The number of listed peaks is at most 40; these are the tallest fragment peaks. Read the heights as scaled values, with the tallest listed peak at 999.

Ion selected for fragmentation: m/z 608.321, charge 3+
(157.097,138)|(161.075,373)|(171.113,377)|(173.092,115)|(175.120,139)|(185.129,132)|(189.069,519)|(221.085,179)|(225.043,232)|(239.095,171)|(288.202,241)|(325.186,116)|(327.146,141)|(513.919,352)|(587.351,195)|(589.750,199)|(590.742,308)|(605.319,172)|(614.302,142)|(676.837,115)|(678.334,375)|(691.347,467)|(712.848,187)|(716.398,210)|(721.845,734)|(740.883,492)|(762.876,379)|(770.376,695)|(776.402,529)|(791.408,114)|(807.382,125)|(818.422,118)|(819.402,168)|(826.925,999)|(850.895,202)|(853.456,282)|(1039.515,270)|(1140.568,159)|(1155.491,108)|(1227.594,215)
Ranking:
1. AVTAVGDRYVVEEMRK [very likely, 90%]
Modifications: none | Molecular formula: C78H131N23O25S | Theoretical neutral mass: 1821.9407 Da | Share of listed intensity explained: 29% | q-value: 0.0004 | Protein match: Phosphoglucosamine mutase (glmM, Q04JI8) | Protein positions: 302-317 | Residues the ladder does not order: A1-V2, G6-D7, R8-V10, V11-K16
Ions assigned:
171.113  b2
325.186  b4-H2O
605.319  y9++
691.347  y11++
740.883  y12++
776.402  y13++
791.408  y6
826.925  y14++

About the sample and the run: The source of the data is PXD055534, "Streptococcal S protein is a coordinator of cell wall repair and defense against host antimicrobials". The sample originates from Streptococcus pneumoniae D39. Cells grown in C+Y to OD600 0.2, detergent lysis and sonication, GFP-Trap pull-down; on-bead miST digestion (deoxycholate, chloroacetamide, Trypsin/LysC), SCX desalting; LC-MS/MS on Orbitrap Exploris 480. The sample: strain: D39; material: cell lysate; medium: C+Y medium; time: exponential phase (OD600 0.2); extract: GFP-Trap pull-down. The protein sample was treated with trypsin for digestion. These spectra were measured on Orbitrap Exploris 480.